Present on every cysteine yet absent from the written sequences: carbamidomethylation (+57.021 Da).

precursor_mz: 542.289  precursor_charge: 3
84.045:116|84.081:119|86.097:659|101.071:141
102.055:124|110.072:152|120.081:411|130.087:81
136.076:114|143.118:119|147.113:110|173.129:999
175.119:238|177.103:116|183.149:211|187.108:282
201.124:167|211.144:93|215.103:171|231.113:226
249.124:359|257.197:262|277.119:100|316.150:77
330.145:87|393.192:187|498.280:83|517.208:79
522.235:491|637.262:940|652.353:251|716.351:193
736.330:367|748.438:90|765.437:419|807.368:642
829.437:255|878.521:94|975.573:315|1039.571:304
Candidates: {"TVDVGNPILAM(ox)HSVR": "95%"}
Mods: oxidation on M11 | Intensity explained: 41% | Bond coverage: 7 of 14 | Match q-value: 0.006 | Protein match: M18 family aminopeptidase (apeB, A0A0B7GVI8) | Residues: 392-406 | Order not shown by the fragments: T1-V2, V4-N6, P7-I8, A10-M11, H12-V14
Fragment assignments: y1 = 175.119 | y4 = 498.280 | y6 = 716.351 | y7 = 829.437 | y9 = 1039.571 | b2 = 201.124 | b3 = 316.150 | y6-CH4SO = 652.353 | y7-CH4SO = 765.437 | y8-CH4SO = 878.521 | y9-CH4SO = 975.573 | a2 = 173.129 | imm(L/I) = 86.097 | imm(H) = 110.072
Likely also present: EFAVDESMR/2 at m/z 542.24, with b2 = 277.119 | y3 = 393.192 | y4 = 522.235 | y5 = 637.262 | y6 = 736.330 | y7 = 807.368

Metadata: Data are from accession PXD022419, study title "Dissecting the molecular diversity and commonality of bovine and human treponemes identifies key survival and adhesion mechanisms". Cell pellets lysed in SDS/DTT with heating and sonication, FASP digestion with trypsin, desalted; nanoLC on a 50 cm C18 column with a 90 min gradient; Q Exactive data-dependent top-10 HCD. Sample details: organism: Treponema phagedenis; material: cell pellet. Enzymatic digestion was performed using trypsin. Which instrument? Q Exactive.